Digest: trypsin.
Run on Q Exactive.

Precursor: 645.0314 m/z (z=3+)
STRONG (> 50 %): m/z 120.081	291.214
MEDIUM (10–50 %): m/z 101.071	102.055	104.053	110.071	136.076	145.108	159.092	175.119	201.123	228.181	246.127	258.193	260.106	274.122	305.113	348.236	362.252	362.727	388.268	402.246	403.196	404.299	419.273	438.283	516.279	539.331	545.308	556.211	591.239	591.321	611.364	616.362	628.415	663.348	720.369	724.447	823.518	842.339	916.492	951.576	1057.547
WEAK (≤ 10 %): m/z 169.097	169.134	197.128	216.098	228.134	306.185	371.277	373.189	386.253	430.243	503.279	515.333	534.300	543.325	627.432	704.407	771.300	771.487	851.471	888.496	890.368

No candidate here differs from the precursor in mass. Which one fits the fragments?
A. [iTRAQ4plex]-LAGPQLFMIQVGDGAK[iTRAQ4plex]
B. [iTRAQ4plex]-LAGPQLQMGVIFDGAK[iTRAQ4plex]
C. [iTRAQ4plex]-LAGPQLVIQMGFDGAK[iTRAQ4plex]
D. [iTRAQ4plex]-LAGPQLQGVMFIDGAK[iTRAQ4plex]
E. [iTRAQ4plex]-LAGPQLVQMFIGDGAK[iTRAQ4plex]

Answer: E
b and y ion matches: 9 for A, 8 for B, 9 for C, 8 for D and 13 for E.

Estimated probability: 99%
Peak annotations:
101.071	imm(Q)
104.053	imm(M)
120.081	imm(F)
145.108	cleaved tag
258.193	b1+
291.214	y1+
362.252	y2+
386.253	b3+
402.246	y3-NH3+
419.273	y3+
534.300	y4+
591.321	y5+
611.364	b5+
704.407	y6+
724.447	b6+
823.518	b7+
851.471	y7+
951.576	b8+